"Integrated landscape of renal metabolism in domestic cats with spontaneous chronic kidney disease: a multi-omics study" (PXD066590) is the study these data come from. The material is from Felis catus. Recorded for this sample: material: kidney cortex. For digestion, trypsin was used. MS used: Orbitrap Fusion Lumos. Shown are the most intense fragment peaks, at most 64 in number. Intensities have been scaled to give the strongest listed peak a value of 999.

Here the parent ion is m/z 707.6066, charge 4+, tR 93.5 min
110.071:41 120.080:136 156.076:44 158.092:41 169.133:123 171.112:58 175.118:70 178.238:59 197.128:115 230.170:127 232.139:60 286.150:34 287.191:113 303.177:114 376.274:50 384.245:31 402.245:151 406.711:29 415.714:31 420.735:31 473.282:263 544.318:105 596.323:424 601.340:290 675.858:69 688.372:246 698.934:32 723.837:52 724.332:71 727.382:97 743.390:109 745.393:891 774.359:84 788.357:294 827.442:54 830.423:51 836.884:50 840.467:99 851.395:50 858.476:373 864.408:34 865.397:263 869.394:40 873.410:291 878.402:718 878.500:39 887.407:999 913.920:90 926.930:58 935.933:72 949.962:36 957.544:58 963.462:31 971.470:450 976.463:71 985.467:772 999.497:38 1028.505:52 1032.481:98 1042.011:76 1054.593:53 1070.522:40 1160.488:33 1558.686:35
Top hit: [TMT6plex]-GPPDFSSDEEREPTPVLGSGAAVAGR - 99%
Modifications: a TMT 6/10/11-plex tag on the N-terminus
Calculated monoisotopic mass: 2826.3987 Da
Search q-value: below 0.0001
Species: Felis catus
Neutral mass: 2826.397 Da
Order not shown by the fragments: P3-D4, S7-D8, E9-R11
Peak annotations: y1 +R at 175.118, y2 +G at 232.139, y3 +A at 303.177, y4 +V at 402.245, y5 +A at 473.282, y6 +A at 544.318, y7 +G at 601.340, y8 +S at 688.372, y9 +G at 745.393, y10 +L at 858.476, y11 +V at 957.544, y12 +P at 1054.593, y20++ at 999.497, b1 +[TMT6plex]-G at 287.191, b2 +P at 384.245, b4 +PD at 596.323, b5 +F at 743.390, b6 +S at 830.423, b8 +SD at 1032.481, b11++ +EER at 723.837, b12++ +E at 788.357, b13++ +P at 836.884, b14++ +T at 887.407, b15++ +P at 935.933, b16++ +V at 985.467, b17++ +L at 1042.011, b18++ +G at 1070.522, y1-NH3 at 158.092, y3-NH3 at 286.150, y9-H2O at 727.382, y10-H2O at 840.467, y10-H2O++ at 420.735, b12-NH3 at 1558.686, b14-H2O++ at 878.402, b15-H2O++ at 926.930, b16-H2O++ at 976.463, int(PV-CO) at 169.133, int(LG) at 171.112, int(PV) at 197.128, imm. F at 120.080, whole tag at 230.170, b11++ isotope at 724.332